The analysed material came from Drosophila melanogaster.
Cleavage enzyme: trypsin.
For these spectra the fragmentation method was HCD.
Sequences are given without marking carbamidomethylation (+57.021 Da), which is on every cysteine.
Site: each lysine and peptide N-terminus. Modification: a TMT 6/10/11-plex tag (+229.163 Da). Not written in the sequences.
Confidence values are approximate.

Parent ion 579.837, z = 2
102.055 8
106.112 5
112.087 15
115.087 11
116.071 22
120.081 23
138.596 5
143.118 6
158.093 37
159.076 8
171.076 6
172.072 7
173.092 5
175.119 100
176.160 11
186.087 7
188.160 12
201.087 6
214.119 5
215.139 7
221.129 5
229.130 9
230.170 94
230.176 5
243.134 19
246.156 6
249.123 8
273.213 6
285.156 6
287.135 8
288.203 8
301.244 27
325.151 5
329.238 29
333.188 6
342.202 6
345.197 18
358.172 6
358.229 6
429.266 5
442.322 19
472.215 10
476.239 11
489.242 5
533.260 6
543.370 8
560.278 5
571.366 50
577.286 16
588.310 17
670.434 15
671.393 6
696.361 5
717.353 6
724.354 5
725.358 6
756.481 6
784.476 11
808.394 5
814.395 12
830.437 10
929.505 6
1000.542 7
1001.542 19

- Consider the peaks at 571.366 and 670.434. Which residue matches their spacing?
  Delta = 99.068; match: valine (V) (residue mass 99.068).

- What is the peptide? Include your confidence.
  VLEVNAER 0.99

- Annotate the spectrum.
  immonium E at 102.055, immonium R-NH3 at 112.087, y1-NH3 at 158.093, internal-AE-CO at 173.092, y1 at 175.119, internal-NA at 186.087, internal-AE at 201.087, internal-VN at 214.119, internal-LE-CO at 215.139, tag ion at 230.170, internal-LE at 243.134, internal-VNA at 285.156, y2-NH3 at 287.135, a1 at 301.244, b1 at 329.238, internal-LEV at 342.202, y3-NH3 at 358.172, b2 at 442.322, y4-NH3 at 472.215, y4 at 489.242, a3 at 543.370, b3 at 571.366, y5 at 588.310, b4 at 670.434, y6 at 717.353, a5 at 756.481, b5 at 784.476, y7 at 830.437

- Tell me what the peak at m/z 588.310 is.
  The identity of the m/z 588.310 peak is y5: the last 5 residues (VNAER), charge 1+.